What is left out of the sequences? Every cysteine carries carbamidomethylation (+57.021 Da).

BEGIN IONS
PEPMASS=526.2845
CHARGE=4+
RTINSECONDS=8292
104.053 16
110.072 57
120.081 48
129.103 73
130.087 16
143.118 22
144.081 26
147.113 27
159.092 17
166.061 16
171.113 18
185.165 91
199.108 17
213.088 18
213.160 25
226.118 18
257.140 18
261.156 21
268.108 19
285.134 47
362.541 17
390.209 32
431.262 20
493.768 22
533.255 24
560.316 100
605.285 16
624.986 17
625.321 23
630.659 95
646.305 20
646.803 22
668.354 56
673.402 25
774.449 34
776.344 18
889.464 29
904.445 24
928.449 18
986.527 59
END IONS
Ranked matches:
#1 VLWRFDGNKPDTLGLNTR: 0.90
Mods: none; Elemental formula: C94H148N28O27; Monoisotopic mass: 2101.1069 Da; Precursor error: +1.0 ppm; Share of listed intensity explained: 53%
Assignments:
| m/z | ion |
|---|---|
| 390.209 | y(3) |
| 560.316 | y(5) |
| 673.402 | y(6) |
| 774.449 | y(7) |
| 986.527 | y(9) |
| 493.768 | y(9)^2 |
| 630.659 | y(16)^3 |
| 668.354 | y(17)^3 |
| 213.160 | b(2) |
| 185.165 | a(2) |
| 143.118 | LG-CO internal |
| 171.113 | LG internal |
| 213.088 | PD internal |
| 605.285 | WRFD internal |
| 120.081 | imm. F |
| 159.092 | imm. W |

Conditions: The specimen is from Homo sapiens. Experimental condition: method: Q Exactive, LC-MS/MS. The enzyme used for digestion was trypsin. The fragmentation method was HCD.